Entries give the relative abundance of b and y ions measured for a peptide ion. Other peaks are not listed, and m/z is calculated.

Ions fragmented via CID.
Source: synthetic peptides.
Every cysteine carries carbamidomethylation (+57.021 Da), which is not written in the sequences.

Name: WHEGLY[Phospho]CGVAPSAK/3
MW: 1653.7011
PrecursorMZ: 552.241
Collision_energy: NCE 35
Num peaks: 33
201.62 1 y4^2+
218.15 1 y2
227.10 2 b3^2+
237.14 2 y5^2+
286.67 3 y6^2+
305.18 1 y3
315.18 4 y7^2+
324.15 2 b2
395.20 37 y8^2+
402.23 31 y4
433.67 12 b6^2+
453.19 3 b3
473.27 100 y5
510.21 4 b4
513.68 74 b7^2+
516.71 16 y9^2+
542.19 16 b8^2+
572.34 21 y6
573.26 6 y10^2+
591.73 73 b9^2+
601.77 4 y11^2+
623.29 11 b5
627.24 37 b10^2+
629.36 54 y7
666.29 2 y12^2+
675.77 2 b11^2+
719.29 2 b12^2+
734.82 5 y13^2+
754.81 2 b13^2+
789.39 14 y8
866.32 21 b6
1026.35 2 b7
1083.38 4 b8

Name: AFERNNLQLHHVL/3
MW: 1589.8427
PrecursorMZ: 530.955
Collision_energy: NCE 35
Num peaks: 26
184.62 2 y3^2+
219.11 5 b2
231.17 5 y2
309.65 17 b5^2+
366.67 12 b6^2+
368.23 10 y3
373.72 5 y6^2+
423.22 15 b7^2+
430.26 12 y7^2+
487.28 49 y8^2+
504.26 10 b4
505.29 22 y4
543.79 2 b9^2+
544.30 2 y9^2+
612.32 15 b10^2+
618.37 29 y5
622.35 12 y10^2+
680.85 100 b11^2+
686.88 27 y11^2+
730.38 46 b12^2+
732.34 22 b6
746.43 29 y6
760.41 7 y12^2+
845.43 12 b7
973.48 5 b8
1086.57 2 b9

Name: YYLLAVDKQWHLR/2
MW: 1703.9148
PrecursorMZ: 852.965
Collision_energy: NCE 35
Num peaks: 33
288.20 5 y2
327.13 40 b2
425.26 17 y3
434.25 3 y6^2+
440.22 39 b3
483.77 9 b8^2+
491.76 2 y7^2+
541.30 8 y8^2+
547.80 2 b9^2+
553.30 7 b4
576.82 18 y9^2+
611.34 58 y4
624.34 25 b5
633.36 21 y10^2+
640.84 2 b10^2+
689.90 62 y11^2+
709.37 4 b11^2+
723.41 22 b6
739.40 57 y5
765.91 6 b12^2+
771.43 20 y12^2+
838.43 26 b7
867.49 100 y6
966.53 9 b8
982.52 99 y7
1081.59 79 y8
1094.59 15 b9
1152.63 97 y9
1265.71 25 y10
1280.67 10 b10
1378.80 12 y11
1417.73 9 b11
1530.81 16 b12

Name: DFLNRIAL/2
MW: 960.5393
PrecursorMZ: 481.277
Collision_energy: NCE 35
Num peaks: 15
203.14 28 y2
263.10 32 b2
316.22 5 y3
350.23 10 y6^2+
376.19 14 b3
380.21 5 b6^2+
415.73 100 b7^2+
423.76 4 y7^2+
472.32 33 y4
490.23 2 b4
586.37 38 y5
646.33 12 b5
699.45 49 y6
759.41 58 b6
830.45 55 b7

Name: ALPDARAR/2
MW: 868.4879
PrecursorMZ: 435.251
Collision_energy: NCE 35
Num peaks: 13
175.12 3 y1
185.13 3 b2
237.15 56 y4^2+
246.16 2 y2
343.19 100 y6^2+
397.21 1 b4
399.73 5 y7^2+
402.26 4 y3
473.29 5 y4
588.32 2 y5
624.35 3 b6
685.37 14 y6
695.38 2 b7

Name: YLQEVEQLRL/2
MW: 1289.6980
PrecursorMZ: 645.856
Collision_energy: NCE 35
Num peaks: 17
277.15 8 b2
288.20 22 y2
401.29 14 y3
405.21 10 b3
507.78 31 y8^2+
529.35 18 y4
534.26 13 b4
564.32 4 y9^2+
580.31 100 b9^2+
633.32 20 b5
658.39 44 y5
757.46 21 y6
762.37 9 b6
886.50 29 y7
890.43 6 b7
1003.51 16 b8
1014.56 22 y8

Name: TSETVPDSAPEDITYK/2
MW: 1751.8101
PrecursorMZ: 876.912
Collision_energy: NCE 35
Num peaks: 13
318.13 2 b3
419.18 1 b4
518.25 9 b5
618.29 1 y11^2+
667.83 1 y12^2+
782.87 1 y14^2+
865.43 6 y7
936.47 2 y8
1023.50 2 y9
1235.58 100 y11
1334.65 2 y12
1342.60 1 b13
1435.70 1 y13

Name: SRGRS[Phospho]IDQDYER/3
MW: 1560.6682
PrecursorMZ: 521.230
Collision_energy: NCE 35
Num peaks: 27
175.12 13 y1
229.14 5 b4^2+
234.12 1 y3^2+
244.14 6 b2
301.16 2 b3
304.16 6 y2
312.63 9 b5^2+
355.66 3 y5^2+
369.18 10 b6^2+
413.17 2 y6^2+
426.69 100 b7^2+
457.26 3 b4
467.22 40 y3
469.71 15 y7^2+
490.72 17 b8^2+
548.23 23 b9^2+
582.25 13 y4
624.26 2 b5
629.76 3 b10^2+
631.26 3 y9^2+
659.77 7 y10^2+
694.29 12 b11^2+
710.31 50 y5
737.35 4 b6
825.34 13 y6
852.37 2 b7
938.42 6 y7

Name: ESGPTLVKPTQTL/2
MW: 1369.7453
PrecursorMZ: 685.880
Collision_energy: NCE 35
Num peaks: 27
233.15 14 y2
274.10 1 b3
344.21 3 y6^2+
361.21 3 y3
393.74 2 y7^2+
450.28 3 y8^2+
455.26 14 b9^2+
462.26 2 y4
472.20 3 b5
500.81 3 y9^2+
505.78 2 b10^2+
549.33 56 y10^2+
559.31 49 y5
569.81 9 b11^2+
577.84 17 y11^2+
585.29 25 b6
620.33 29 b12^2+
621.36 4 y12^2+
786.47 100 y7
812.45 14 b8
899.56 19 y8
909.50 1 b9
1000.60 3 y9
1010.55 9 b10
1097.66 4 y10
1138.61 28 b11
1154.68 4 y11

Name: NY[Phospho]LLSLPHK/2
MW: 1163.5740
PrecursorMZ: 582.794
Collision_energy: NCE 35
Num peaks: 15
284.17 7 y2
358.08 39 b2
381.22 100 y3
404.26 1 y7^2+
471.16 71 b3
494.31 23 y4
509.74 3 b8^2+
525.77 25 y8^2+
671.28 11 b5
694.42 33 y6
784.36 25 b6
807.51 42 y7
881.42 1 b7
1018.48 12 b8
1050.54 2 y8